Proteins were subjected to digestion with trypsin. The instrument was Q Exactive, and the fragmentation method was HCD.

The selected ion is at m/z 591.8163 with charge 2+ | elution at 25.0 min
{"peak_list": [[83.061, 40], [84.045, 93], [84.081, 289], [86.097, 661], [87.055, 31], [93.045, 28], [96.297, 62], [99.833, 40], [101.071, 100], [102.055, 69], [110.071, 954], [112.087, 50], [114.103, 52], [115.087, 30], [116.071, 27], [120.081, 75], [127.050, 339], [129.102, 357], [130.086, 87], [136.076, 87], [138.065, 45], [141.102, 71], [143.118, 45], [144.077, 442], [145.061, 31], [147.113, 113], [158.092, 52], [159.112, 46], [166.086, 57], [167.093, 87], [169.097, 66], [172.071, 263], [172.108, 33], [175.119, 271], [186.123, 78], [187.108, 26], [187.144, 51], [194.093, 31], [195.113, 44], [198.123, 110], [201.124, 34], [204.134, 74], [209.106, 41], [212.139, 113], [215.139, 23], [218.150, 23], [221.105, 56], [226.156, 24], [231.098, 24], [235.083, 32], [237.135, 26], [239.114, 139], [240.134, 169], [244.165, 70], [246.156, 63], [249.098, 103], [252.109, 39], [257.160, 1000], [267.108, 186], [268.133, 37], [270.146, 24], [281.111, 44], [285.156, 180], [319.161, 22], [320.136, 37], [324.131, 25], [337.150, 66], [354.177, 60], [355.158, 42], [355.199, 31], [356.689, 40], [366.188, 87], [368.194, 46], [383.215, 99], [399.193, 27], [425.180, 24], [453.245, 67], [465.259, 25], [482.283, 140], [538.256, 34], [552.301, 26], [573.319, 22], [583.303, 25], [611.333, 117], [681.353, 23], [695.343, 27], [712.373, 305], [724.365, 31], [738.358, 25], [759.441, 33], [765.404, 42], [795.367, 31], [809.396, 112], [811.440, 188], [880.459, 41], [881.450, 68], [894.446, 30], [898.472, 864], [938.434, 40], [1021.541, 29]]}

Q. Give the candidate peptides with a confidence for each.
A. [+57.0215]-NISVTEVHAR (85%)

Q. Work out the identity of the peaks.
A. 175.119 y1, 246.156 y2, 383.215 y3, 482.283 y4, 712.373 y6, 356.689 y6++, 811.440 y7, 898.472 y8, 172.071 b1, 285.156 b2, 158.092 y1-NH3, 366.188 y3-NH3, 465.259 y4-NH3, 695.343 y6-NH3, 880.459 y8-H2O, 881.450 y8-NH3, 354.177 b3-H2O, 355.158 b3-NH3, 453.245 b4-H2O, 144.077 a1, 257.160 a2, 583.303 p-NH3++, 159.112 int(SV-CO), 169.097 int(SV-H2O), 187.108 int(SV), 201.124 int(IS), 231.098 int(TE), 237.135 int(VH), 84.045 immonium E-H2O, 86.097 immonium L/I, 87.055 immonium N, 102.055 immonium E, 110.071 immonium H, 112.087 immonium R-NH3

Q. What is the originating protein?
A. Chaperone SurA (surA, P0ABZ8), residues 279 to 288.

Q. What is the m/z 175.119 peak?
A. m/z 175.119 is due to y1, that is, the last residue (R), charge 1+.